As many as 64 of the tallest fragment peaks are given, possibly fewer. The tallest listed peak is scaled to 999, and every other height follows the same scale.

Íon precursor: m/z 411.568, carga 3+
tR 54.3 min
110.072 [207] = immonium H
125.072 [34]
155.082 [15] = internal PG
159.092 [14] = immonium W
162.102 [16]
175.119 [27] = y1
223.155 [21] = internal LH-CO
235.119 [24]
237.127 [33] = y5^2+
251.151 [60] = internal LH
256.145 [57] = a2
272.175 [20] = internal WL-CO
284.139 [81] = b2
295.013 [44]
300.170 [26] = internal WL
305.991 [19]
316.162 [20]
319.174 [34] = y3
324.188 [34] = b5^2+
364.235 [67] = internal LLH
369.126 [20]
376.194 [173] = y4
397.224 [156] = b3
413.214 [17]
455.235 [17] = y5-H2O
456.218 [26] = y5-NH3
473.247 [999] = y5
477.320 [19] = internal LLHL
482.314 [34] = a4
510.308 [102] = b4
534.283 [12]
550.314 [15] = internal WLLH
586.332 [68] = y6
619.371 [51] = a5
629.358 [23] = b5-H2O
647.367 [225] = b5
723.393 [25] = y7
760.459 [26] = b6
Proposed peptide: PWLLHLPGSGR
Est. probability: 99%
Elemental formula: C58H89N17O13
Intensity explained: 93%
Bonds covered: 8 of 10
From protein: Gamma-glutamylaminecyclotransferase (GGACT, Q9BVM4)
Location: 51-61
Neutral mass: 1231.682 Da
Stretches of unproven order: P1-W2, S9-G10

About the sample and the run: The sample is from Homo sapiens. Fragmentation method: HCD.